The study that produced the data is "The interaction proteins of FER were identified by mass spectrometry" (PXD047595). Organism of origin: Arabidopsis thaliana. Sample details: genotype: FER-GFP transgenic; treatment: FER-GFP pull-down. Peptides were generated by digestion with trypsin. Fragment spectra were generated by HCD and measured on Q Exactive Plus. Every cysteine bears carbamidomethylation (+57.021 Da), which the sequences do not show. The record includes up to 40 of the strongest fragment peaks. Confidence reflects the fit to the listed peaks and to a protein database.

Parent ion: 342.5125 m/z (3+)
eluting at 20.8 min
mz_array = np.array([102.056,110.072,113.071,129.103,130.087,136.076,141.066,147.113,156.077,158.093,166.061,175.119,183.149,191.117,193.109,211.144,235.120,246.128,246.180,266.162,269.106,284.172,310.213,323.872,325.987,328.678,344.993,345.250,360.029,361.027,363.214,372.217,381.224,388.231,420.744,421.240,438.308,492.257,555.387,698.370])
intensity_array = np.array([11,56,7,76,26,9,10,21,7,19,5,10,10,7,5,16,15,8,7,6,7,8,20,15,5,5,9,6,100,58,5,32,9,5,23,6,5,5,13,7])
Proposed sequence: NCLKEPHK
Certainty: probable
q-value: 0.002
Precursor neutral mass: 1024.516 Da
Order not shown by the fragments: N1-E5
Fragment ions:
m/z 129.103: y1-H2O
m/z 110.072: immonium H
m/z 130.087: y1-NH3
m/z 147.113: y1
m/z 102.056: immonium E
m/z 381.224: y3
m/z 284.172: y2
m/z 191.117: y3^2
m/z 266.162: y2-H2O
m/z 492.257: y4-H2O
m/z 363.214: y3-H2O